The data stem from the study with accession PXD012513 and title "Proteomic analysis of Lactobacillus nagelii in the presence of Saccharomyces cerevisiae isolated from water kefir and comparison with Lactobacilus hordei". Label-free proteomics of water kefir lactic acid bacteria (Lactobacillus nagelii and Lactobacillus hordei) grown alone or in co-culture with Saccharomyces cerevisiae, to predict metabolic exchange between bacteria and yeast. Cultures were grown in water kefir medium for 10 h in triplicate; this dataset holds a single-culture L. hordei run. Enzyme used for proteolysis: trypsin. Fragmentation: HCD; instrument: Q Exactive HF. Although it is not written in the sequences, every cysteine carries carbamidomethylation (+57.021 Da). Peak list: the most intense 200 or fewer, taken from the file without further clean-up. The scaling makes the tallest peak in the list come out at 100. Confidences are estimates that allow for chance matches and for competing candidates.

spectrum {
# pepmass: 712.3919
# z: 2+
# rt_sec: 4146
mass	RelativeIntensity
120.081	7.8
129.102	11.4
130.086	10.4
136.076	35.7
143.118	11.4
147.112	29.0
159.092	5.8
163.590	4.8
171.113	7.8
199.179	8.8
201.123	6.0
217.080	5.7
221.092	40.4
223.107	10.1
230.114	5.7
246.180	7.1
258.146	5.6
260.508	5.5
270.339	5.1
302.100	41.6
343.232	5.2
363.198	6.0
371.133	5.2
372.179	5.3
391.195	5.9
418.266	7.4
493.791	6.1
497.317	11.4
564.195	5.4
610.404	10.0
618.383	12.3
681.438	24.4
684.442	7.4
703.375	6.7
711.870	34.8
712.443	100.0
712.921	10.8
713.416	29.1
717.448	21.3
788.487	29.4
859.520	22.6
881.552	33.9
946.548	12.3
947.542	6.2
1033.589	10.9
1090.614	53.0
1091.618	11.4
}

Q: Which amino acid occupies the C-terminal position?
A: K = lysine.

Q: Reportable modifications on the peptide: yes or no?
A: No.

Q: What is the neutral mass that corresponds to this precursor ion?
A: In daltons, 1422.769, from (m/z − 1.00728) × 2.

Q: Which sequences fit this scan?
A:
1) YGLGSSAAVTVATVK (prob. 0.99)

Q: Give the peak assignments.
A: {"129.10": "y1-18", "130.09": "y1-17", "136.08": "imm. Y", "143.12": "int GL-28", "147.11": "y1", "171.11": "int GL", "201.12": "int VT", "221.09": "b2", "230.11": "int SAA", "246.18": "y2", "258.15": "int LGS", "391.20": "b4", "418.27": "y4", "618.38": "y6", "703.38": "prec-18^2", "717.45": "y7", "788.49": "y8", "859.52": "y9", "946.55": "y10", "1033.59": "y11", "1090.61": "y12", "1091.62": "y12 iso1"}
Another precursor seems to contribute: IDSEVSLALPRPK (2+, m/z 712.91): y4 497.32, y5 610.40, y6 681.44, y8 881.55